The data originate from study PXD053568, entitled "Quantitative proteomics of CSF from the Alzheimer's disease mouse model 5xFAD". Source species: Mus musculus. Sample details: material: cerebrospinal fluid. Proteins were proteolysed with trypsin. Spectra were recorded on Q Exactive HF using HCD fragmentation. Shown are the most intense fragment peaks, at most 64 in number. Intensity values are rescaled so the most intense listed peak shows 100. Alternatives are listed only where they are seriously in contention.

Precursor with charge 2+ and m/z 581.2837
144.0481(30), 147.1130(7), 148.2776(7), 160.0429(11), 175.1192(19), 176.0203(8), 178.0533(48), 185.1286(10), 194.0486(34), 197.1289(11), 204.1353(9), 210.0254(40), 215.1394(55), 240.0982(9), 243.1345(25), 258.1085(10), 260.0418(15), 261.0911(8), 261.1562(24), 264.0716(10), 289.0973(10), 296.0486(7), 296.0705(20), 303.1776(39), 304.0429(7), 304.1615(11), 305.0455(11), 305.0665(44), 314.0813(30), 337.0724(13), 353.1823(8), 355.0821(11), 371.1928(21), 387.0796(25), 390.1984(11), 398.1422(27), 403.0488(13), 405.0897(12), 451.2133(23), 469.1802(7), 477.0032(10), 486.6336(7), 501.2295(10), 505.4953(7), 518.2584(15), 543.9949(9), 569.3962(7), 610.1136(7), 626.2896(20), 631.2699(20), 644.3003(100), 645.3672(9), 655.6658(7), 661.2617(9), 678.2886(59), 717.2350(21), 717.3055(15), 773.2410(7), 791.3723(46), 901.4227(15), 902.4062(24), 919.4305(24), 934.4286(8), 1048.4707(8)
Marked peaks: y1 +K (147.1130), y2 +G (204.1353), y3 +G (261.1562), y4 +E (390.1984), y5 +Q (518.2584), y6 +C[Carbamidomethyl] (678.2886), y7 +L (791.3723), y8 +Q (919.4305), y9 +E (1048.4707), b2 +LE (243.1345), b3 +Q (371.1928), y5-17 (501.2295), y6-17 (661.2617), y8-17 (902.4062), y8-18^2 (451.2133), b3-18 (353.1823), a2 (215.1394), int EQ-18 (240.0982), int EQ (258.1085), int C[Carbamidomethyl]Q (289.0973)
Peptide: LEQLC[Carbamidomethyl]QEGGK
ID confidence: confident, 99%
Close rivals: -
Molecular formula: C47H80N14O18S
Error: +2.8 ppm
Share of listed intensity explained: 34%
Observed mass: 1160.553 Da